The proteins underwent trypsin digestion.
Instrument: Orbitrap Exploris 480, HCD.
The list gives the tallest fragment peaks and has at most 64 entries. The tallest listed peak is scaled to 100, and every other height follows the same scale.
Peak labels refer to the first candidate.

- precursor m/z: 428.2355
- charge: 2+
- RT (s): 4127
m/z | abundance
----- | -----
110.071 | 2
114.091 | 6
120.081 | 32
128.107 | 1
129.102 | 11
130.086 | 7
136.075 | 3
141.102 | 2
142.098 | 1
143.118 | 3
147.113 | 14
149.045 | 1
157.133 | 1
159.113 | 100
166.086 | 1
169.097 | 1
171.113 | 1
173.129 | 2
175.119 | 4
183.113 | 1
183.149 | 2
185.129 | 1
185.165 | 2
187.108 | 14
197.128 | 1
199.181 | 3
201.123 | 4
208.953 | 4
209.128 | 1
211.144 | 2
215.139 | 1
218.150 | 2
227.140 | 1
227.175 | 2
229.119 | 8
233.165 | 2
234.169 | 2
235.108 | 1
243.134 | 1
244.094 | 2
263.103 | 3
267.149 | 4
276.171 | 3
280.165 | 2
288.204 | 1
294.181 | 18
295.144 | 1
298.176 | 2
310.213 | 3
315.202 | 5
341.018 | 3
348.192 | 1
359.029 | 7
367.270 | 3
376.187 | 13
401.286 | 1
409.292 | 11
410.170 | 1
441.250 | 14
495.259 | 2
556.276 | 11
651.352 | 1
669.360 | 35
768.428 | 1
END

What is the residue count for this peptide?
7 residues in total.

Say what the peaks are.
147.113 [y(1) +K], 294.181 [y(2) +F], 441.250 [y(3) +F], 556.276 [y(4) +D], 669.360 [y(5) +L], 768.428 [y(6) +V], 187.108 [b(2) +SV], 129.102 [y(1)-H2O], 130.086 [y(1)-NH3], 276.171 [y(2)-H2O], 651.352 [y(5)-H2O], 169.097 [b(2)-H2O], 159.113 [a(2)], 201.123 [int LD-CO], 229.119 [int LD], 235.108 [int DF-CO], 263.103 [int DF], 267.149 [int FF-CO], 295.144 [int FF], 376.187 [int LDF], 410.170 [int DFF], 120.081 [Imm-F]

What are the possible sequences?
SVLDFFK - 0.99

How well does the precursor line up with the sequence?
The computed m/z is 428.2342; the error is therefore +3.1 ppm.

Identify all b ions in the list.
b2.